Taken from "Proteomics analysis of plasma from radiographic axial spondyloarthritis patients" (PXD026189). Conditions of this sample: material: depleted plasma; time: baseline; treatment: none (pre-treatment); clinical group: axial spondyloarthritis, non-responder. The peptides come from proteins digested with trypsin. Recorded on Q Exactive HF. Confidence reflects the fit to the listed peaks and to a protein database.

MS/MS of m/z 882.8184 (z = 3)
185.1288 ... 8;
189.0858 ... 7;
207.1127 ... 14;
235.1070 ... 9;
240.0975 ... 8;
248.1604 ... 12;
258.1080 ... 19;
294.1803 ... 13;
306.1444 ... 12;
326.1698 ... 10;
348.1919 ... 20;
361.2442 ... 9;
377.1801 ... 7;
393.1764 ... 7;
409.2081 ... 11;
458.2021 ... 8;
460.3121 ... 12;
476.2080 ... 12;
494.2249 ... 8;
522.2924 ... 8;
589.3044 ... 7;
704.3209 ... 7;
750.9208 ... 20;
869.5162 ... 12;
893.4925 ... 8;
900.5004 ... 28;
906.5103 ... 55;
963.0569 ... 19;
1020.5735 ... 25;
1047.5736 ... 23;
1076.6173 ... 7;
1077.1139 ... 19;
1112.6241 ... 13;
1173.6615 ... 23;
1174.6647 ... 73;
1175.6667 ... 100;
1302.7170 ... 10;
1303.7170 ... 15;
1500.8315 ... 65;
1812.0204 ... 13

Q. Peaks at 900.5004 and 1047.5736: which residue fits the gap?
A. Subtraction gives 147.0732, which matches the residue mass of phenylalanine (F) (147.0684).

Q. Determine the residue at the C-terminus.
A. Lysine, symbol K.

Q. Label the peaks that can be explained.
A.
ion	m/z
y2 +TK	248.16
y3 +L	361.24
y4 +V	460.31
y8	900.50
y9 +F	1047.57
y10 +K	1175.67
y13 +PEV	1500.83
y13++	750.92
y16 +PTL	1812.02
y16++	906.51
y17++ +L	963.06
y18++ +N[+0.9840]	1020.57
y19++ +L	1077.11
y20++ +A	1112.62
b2 +TS	189.09
b5 +SFA	494.22
b3-H2O	258.11
b5-H2O	476.21
b6-H2O	589.30
b7-H2O	704.32
AL internal	185.13
SF-CO internal	207.11
SF internal	235.11
SFA internal	306.14
N[+0.9840]LP internal	326.17
SSFA internal	393.18

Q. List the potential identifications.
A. TSSFALN[+0.9840]LPTLPEVKFPEVDVLTK, probability 95%

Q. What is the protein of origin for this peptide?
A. Apolipoprotein B-100 (APOB, P04114), residues 3776 to 3799.

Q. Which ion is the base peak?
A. The signal at m/z 1175.6667 corresponds to y10, namely the last 10 residues (KFPEVDVLTK), charge 1+.